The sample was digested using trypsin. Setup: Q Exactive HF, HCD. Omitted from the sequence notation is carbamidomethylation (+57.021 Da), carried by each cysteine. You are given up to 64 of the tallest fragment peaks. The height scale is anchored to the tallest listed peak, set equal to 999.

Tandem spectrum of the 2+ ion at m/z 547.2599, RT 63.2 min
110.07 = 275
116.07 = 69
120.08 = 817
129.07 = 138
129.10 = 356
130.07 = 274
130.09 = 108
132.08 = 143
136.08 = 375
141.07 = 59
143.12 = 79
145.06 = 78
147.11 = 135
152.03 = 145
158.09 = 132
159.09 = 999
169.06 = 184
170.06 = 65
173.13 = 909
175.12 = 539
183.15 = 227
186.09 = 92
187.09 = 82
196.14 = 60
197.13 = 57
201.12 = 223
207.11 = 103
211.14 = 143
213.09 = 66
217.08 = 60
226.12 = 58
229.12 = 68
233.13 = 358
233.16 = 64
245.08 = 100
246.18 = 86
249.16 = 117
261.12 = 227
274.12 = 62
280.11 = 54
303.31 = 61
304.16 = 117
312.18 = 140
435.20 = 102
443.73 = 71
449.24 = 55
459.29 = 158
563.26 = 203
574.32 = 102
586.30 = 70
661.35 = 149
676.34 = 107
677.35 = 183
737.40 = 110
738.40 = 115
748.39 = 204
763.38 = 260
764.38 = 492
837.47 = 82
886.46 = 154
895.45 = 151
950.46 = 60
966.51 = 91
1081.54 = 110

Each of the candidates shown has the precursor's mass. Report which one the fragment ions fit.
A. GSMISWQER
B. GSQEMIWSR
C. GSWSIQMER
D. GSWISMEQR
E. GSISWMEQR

C, i.e. GSWSIQMER. b and y ions matched: 3 for A, 2 for B, 7 for C, 4 for D and 3 for E.

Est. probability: 0.99
Matched peaks: 175.12 = y(1), 304.16 = y(2), 435.20 = y(3), 563.26 = y(4), 676.34 = y(5), 763.38 = y(6), 145.06 = b(2), 158.09 = y(1)-NH3, 159.09 = imm. W